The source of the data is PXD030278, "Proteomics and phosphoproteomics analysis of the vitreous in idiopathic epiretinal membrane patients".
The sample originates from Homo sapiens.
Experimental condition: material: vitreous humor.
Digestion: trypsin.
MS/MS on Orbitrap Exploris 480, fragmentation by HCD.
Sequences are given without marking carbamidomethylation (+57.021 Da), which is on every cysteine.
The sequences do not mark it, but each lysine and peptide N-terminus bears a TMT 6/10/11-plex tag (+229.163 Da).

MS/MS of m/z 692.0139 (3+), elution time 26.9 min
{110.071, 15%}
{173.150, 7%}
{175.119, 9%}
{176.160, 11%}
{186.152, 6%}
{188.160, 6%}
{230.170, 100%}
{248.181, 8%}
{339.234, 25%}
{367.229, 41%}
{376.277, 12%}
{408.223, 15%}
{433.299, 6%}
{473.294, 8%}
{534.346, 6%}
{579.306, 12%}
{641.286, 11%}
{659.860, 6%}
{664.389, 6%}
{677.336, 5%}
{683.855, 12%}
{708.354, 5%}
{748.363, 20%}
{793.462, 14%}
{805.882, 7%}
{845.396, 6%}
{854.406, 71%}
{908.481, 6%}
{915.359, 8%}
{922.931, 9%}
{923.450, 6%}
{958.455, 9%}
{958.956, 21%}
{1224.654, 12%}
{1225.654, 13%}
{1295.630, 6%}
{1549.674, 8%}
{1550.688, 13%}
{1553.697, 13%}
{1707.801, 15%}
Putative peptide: HPDEAAFFDTASTGK, carrying a sodium ion in place of a proton (+21.982 Da) at an undetermined site, probability 0.90
Source protein: Fibrinogen alpha chain (FGA, P02671)
Residues: 513-527
Neutral mass: 2073.020 Da
Annotation:
cleaved tag: 230.17
y14++: 854.41
b1: 367.23
a1: 339.23
y12++: 748.36
y14: 1707.80
immonium H: 110.07
y6: 793.46
b3: 579.31
y1: 376.28
y11++: 683.86
b9++: 641.29
y13++: 805.88
y14-H2O++: 845.40
y2: 433.30
y10: 1295.63
y3: 534.35
b4: 708.35